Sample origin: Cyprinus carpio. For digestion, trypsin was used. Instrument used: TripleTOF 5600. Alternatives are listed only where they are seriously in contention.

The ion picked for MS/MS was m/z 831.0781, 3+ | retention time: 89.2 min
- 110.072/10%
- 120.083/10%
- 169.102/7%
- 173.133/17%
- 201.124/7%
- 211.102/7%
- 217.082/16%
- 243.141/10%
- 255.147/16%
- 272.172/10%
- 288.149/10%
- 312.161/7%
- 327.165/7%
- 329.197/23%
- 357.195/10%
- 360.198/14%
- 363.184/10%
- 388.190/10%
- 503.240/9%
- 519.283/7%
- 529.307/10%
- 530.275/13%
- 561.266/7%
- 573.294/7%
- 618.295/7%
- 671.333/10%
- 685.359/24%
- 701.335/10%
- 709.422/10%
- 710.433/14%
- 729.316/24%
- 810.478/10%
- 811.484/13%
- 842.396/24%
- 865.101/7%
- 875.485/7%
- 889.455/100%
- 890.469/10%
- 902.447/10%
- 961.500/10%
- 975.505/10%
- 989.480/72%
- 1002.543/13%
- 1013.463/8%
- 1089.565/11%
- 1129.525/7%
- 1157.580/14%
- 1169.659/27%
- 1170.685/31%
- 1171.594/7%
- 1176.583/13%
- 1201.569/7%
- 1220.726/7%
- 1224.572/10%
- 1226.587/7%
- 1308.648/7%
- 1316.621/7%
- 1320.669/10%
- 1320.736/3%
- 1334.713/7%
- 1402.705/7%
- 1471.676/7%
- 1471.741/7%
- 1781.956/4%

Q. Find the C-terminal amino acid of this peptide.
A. Arginine (R)

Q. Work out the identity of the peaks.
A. 110.072: H immonium; 120.083: F immonium; 201.124: b2; 255.147: y2-NH3; 272.172: y2; 312.161: y3-NH3; 327.165: int PASA; 329.197: y3; 685.359: y6; 729.316: b6; 842.396: b7; 889.455: y8; 989.480: b8; 1002.543: y9; 1089.565: y10; 1157.580: b10; 1176.583: y11; 1226.587: b11-H2O; 1471.676: b14-H2O

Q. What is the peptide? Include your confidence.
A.
- SLFEDHLFPASASSLGFNELGPR, probability 99%

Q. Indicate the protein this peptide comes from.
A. Calpain-1 catalytic subunit (A0A8C1XHJ9), residues 49 to 71; number of other genes with the same peptide: 28.

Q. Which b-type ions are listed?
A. b2, b6, b7, b8 and b10.